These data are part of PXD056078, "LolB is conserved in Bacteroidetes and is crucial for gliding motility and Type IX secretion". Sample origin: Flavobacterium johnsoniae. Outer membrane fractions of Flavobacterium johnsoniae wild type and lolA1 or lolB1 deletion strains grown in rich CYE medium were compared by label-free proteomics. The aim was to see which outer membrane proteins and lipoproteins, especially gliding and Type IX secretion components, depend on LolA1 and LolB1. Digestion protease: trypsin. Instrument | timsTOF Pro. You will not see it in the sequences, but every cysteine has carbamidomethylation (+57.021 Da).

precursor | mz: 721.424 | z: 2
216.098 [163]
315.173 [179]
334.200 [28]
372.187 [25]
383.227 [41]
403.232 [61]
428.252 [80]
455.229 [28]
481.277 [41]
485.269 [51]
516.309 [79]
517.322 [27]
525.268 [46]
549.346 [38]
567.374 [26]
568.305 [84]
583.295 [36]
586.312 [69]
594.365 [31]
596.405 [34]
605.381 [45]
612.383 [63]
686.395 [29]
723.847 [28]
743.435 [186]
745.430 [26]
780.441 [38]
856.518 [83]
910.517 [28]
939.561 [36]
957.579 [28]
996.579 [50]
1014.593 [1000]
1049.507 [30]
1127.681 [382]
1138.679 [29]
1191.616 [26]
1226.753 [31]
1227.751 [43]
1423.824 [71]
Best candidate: TNVIGTINLLNAAK
Confidence in the match: secure
Modified residues: none
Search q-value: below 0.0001
Organism: Flavobacterium johnsoniae
Neutral mass: 1440.833 Da
Fragment matches: 216.098 is b2; 403.232 is y4; 428.252 is b4; 485.269 is b5; 516.309 is y5; 568.305 is b6-H2O; 586.312 is b6; 612.383 is y6-NH3; 743.435 is y7; 856.518 is y8; 939.561 is y9-H2O; 957.579 is y9; 996.579 is y10-H2O; 1014.593 is y10; 1127.681 is y11; 1226.753 is y12; 1227.751 is y12 13C